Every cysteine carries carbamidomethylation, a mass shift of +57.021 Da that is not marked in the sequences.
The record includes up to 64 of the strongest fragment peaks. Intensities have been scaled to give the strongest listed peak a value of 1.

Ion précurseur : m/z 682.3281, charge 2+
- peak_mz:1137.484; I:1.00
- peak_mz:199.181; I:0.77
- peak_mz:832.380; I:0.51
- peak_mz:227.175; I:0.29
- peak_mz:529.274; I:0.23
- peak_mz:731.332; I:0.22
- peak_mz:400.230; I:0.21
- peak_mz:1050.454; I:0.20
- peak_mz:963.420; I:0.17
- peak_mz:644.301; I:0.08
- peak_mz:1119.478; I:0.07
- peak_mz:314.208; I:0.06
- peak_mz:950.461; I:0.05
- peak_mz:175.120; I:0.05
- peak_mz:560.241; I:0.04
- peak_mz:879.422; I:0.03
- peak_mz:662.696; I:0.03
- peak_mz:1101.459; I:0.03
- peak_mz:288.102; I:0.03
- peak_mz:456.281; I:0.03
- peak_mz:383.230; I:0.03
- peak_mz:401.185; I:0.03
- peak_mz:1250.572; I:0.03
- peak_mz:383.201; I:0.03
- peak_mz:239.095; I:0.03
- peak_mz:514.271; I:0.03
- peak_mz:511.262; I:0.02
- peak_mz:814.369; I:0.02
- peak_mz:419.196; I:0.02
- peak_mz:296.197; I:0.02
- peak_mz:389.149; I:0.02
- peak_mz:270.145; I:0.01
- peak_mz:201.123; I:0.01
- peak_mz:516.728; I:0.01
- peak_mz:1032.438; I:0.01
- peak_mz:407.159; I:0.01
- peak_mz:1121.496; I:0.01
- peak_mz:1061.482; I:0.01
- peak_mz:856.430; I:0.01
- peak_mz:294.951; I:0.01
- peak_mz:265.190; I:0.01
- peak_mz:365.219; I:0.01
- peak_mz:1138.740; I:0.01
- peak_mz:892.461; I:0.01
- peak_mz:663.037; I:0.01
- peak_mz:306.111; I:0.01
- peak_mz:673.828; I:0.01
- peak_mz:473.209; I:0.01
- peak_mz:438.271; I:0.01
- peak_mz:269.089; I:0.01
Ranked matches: {"LISSMTSDEPQR": 0.99}
Modifications: none | Theoretical neutral mass: 1362.6449 Da | Protein match: Protein FAN (NSMAF, Q92636) | Position in protein: 839-850 | Species: Homo sapiens | Measured neutral mass: 1362.642 Da
Annotation: 175.12: y(1) | 199.18: a(2) | 201.12: internal IS | 227.18: b(2) | 288.10: internal SSM-18 | 296.20: b(3)-18 | 306.11: internal SSM | 314.21: b(3) | 383.20: y(3)-17 | 383.23: b(4)-18 | 400.23: y(3) | 407.16: internal SSMT | 419.20: internal ISSM | 473.21: y(8)-18^2 | 511.26: y(4)-18 | 514.27: b(5)-18 | 516.73: y(9)-18^2 | 529.27: y(4) | 560.24: y(10)-18^2 | 644.30: y(5) | 731.33: y(6) | 814.37: y(7)-18 | 832.38: y(7) | 963.42: y(8) | 1032.44: y(9)-18 | 1050.45: y(9) | 1061.48: b(10) | 1119.48: y(10)-18 | 1137.48: y(10) | 1250.57: y(11)

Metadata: The material is from Homo sapiens. The experiment used HCD for fragmentation.